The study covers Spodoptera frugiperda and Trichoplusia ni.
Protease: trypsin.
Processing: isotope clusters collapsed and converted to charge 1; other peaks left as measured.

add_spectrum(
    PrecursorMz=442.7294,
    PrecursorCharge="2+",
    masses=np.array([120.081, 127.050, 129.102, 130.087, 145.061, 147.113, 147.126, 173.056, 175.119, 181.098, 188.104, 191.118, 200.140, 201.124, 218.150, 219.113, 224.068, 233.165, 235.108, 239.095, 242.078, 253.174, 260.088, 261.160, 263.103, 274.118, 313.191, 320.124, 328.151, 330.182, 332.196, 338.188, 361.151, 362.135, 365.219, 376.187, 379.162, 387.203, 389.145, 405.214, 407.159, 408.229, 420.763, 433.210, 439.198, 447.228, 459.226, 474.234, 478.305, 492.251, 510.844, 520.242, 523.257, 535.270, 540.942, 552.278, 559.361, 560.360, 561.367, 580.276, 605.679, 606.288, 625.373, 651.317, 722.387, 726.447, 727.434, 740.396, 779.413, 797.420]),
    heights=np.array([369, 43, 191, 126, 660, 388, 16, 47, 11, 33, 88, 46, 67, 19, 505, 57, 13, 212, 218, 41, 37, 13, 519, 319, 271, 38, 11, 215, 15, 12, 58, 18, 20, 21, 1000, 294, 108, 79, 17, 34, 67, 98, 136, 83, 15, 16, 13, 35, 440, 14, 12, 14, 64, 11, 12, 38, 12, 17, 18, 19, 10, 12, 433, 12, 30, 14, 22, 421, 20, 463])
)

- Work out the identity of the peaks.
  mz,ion
147.113,y1
218.150,y2
365.219,y3
478.305,y4
625.373,y5
313.191,y5 2+
740.396,y6
797.420,y7
145.061,b2
260.088,b3
407.159,b4
520.242,b5
129.102,y1-H2O
130.087,y1-NH3
200.140,y2-H2O
201.124,y2-NH3
722.387,y6-H2O
779.413,y7-H2O
127.050,b2-H2O
242.078,b3-H2O
389.145,b4-H2O
379.162,a4
173.056,internal GD
191.118,internal FA-CO
219.113,internal FA
233.165,internal FI-CO
235.108,internal DF-CO
261.160,internal FI
263.103,internal DF
320.124,internal GDF
332.196,internal IFA
376.187,internal DFI
408.229,internal FIF
433.210,internal GDFI
523.257,internal DFIF
120.081,Imm-F

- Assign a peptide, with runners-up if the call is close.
  SGDFIFAK
ID confidence: secure, 99%